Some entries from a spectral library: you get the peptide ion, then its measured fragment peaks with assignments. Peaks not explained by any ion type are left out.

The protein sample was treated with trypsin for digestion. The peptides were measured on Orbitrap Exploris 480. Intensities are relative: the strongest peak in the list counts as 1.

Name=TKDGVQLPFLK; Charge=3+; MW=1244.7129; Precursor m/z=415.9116
       m/z     height assignment
================================
   129.102       0.54     y1-H2O
   147.113       0.27         y1
   252.664       0.34       y4^2
   260.196       0.52         y2
   272.124       0.14 internal DGV
   358.211       0.29 internal LPF
   407.263       0.24         y3
   501.270       0.22         b5
   504.316       1.00         y4
   617.404       0.14         y5
   629.325       0.15         b6
   728.442       0.11     y6-NH3
Conf.: 0.99

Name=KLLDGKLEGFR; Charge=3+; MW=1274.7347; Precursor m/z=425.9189
       m/z     height assignment
================================
   120.081       0.14     imm. F
   175.119       0.21         y1
   186.124       0.36 internal GK
   199.181       0.36 internal LL-CO
   224.175       0.07     b2-H2O
   225.160       0.10     b2-NH3
   227.175       0.11 internal LL
   229.120       0.07 internal LD
   242.187       0.08         b2
   243.135       0.08 internal LE
   301.153       0.09 internal DGK
   322.185       0.07         y2
   338.247       0.04     b3-NH3
   342.201       0.05 internal LLD
   355.268       0.09         b3
   362.186       0.06     y3-NH3
   375.219       0.11       y6^2
   379.208       0.62         y3
   403.729       0.47       y7^2
   414.235       0.08 internal LDGK
   420.244       0.13 prec-NH3^3
   461.242       0.35       y8^2
   470.296       0.08         b4
   490.239       0.11     y4-H2O
   491.228       0.05     y4-NH3
   508.251       0.99         y4
   508.779       0.07   y9-H2O^2
   517.786       0.39       y9^2
   527.319       0.09         b5
   574.326       0.25      y10^2
   621.335       1.00         y5
   655.412       0.16         b6
   749.425       0.07         y6
   806.453       0.32         y7
   921.479       0.53         y8
  1034.570       0.08         y9
Conf.: 0.99

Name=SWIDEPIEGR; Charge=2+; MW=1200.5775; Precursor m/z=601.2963
       m/z     height assignment
================================
   232.139       0.25         y2
   246.124       0.67         a2
   274.119       1.00         b2
   571.318       0.65         y5
   700.364       0.43         y6
   815.387       0.70         y7
   928.476       0.72         y8
Conf.: 0.99